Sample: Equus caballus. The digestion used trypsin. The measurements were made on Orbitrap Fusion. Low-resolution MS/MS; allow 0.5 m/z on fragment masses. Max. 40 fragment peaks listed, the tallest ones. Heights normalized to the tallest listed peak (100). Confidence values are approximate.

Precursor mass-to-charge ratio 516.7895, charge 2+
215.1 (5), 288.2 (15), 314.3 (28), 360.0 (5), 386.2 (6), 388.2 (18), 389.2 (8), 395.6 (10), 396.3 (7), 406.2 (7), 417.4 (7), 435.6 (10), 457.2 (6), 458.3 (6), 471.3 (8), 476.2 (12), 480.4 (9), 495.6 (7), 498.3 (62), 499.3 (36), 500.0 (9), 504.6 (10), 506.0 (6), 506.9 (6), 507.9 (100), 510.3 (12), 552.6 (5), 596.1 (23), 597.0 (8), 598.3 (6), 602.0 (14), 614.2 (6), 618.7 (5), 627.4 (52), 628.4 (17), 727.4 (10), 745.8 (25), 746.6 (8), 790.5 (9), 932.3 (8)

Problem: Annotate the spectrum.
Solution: a2 = 215.1 | y2 = 288.2 | y5²⁺ = 314.3 | b3-H2O = 388.2 | b3 = 406.2 | y3 = 417.4 | p-H2O²⁺ = 507.9 | b5-H2O = 598.3 | y5 = 627.4 | y5 13C = 628.4 | b6-H2O = 727.4 | y6 = 790.5

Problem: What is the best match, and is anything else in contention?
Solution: ELYPLELR
Probability correct: 0.95